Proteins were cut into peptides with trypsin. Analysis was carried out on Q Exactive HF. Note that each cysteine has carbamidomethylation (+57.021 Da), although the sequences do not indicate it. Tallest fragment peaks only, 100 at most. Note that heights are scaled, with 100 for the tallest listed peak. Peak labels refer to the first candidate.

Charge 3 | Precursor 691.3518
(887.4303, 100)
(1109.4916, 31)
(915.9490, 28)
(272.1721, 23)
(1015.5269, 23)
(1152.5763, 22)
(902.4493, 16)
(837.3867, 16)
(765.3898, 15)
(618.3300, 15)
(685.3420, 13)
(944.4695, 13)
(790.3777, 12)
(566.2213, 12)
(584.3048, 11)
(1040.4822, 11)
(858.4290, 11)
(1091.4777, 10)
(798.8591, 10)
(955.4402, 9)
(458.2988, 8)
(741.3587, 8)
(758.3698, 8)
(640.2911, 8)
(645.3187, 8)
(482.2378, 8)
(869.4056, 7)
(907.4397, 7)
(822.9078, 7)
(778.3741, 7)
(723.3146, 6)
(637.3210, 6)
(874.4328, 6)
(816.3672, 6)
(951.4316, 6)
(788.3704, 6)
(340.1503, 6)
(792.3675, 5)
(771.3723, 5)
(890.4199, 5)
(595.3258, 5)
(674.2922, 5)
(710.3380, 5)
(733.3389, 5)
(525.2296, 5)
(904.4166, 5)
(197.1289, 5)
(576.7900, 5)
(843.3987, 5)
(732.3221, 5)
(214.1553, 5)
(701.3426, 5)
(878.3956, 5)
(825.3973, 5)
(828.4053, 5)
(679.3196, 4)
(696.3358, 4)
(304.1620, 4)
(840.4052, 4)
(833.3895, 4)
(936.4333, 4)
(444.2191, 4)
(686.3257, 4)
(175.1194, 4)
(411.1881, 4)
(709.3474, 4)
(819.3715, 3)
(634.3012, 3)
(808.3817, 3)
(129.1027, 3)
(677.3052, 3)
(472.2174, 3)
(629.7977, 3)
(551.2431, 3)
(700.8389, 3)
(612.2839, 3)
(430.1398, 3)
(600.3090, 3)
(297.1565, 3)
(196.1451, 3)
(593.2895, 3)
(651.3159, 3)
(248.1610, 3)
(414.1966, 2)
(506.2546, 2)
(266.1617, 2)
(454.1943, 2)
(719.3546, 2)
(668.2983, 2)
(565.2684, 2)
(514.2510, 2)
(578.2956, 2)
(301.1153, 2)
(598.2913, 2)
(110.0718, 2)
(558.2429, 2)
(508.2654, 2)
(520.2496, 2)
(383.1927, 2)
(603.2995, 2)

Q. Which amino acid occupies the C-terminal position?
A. Lysine [K].

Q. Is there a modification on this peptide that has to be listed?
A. No, nothing to report.

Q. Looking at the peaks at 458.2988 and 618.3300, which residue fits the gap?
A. The spacing of 160.0312 matches cysteine (C) with carbamidomethylation, whose residue mass is 160.0306.

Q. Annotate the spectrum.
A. {"y2": 248.1610, "y4": 458.2988, "y5": 618.3300, "y7": 790.3777, "y8": 887.4303, "y8 2+": 444.2191, "y9": 1015.5269, "y9 2+": 508.2654, "y10": 1152.5763, "y10 2+": 576.7900, "y11 2+": 645.3187, "y12 2+": 709.3474, "y14 2+": 822.9078, "y15 2+": 858.4290, "y16 2+": 915.9490, "y1-H2O": 129.1027, "y5-H2O": 600.3090, "y8-H2O": 869.4056, "y12-NH3 2+": 700.8389, "y16-NH3 2+": 907.4397, "b3-NH3": 340.1503, "b4-NH3": 411.1881, "b5-NH3": 525.2296, "b6-H2O": 637.3210, "b7-H2O": 765.3898, "b8-H2O": 902.4493, "b9-NH3": 1040.4822, "b9-H2O 2+": 520.2496, "b10-H2O 2+": 584.3048, "b13-NH3 2+": 719.3546, "b14-H2O 2+": 798.8591, "b16-NH3 2+": 904.4166, "a2": 214.1553, "precursor-H2O 3+": 685.3420, "internal HK": 266.1617, "internal DAN": 301.1153, "internal IDAN": 414.1966, "internal PGDC": 430.1398, "imm H": 110.0718, "y12-NH3 2+ M+1": 701.3426}

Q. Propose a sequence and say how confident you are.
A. {"QIDANLQHHKPGDCPLTK": "almost certain, 99%"}